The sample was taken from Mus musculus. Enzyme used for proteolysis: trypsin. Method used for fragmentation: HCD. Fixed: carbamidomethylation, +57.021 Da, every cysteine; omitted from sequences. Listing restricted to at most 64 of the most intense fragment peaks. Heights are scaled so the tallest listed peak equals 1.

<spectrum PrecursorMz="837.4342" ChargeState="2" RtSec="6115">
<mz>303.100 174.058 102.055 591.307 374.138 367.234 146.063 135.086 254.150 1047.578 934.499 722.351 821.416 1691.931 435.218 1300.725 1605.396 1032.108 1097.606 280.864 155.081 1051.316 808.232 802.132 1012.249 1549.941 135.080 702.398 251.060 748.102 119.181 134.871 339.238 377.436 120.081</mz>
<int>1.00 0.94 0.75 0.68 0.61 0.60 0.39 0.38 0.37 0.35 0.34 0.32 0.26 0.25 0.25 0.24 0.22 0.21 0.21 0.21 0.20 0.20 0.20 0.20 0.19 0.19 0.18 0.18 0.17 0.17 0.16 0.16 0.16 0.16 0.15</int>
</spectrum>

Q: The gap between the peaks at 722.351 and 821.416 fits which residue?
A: The observed gap, 99.065, agrees with the residue mass of valine (V), 99.068.

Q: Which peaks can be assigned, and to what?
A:
y5: 435.218
y7 +GV: 591.307
y8 +M: 722.351
y9 +V: 821.416
y10 +L: 934.499
y11 +L: 1047.578
y14 +PGV: 1300.725
b1 +(+42.01)-M: 174.058
b2 +E: 303.100
b3 +A: 374.138
a1: 146.063
internal-PG: 155.081
internal-PGV: 254.150
internal-PGVL: 367.234
imm E: 102.055

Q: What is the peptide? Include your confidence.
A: (+42.01)-MEAPGVLLVMGVSGSGK
Confidence: secure, 99%
Alternative assignments: -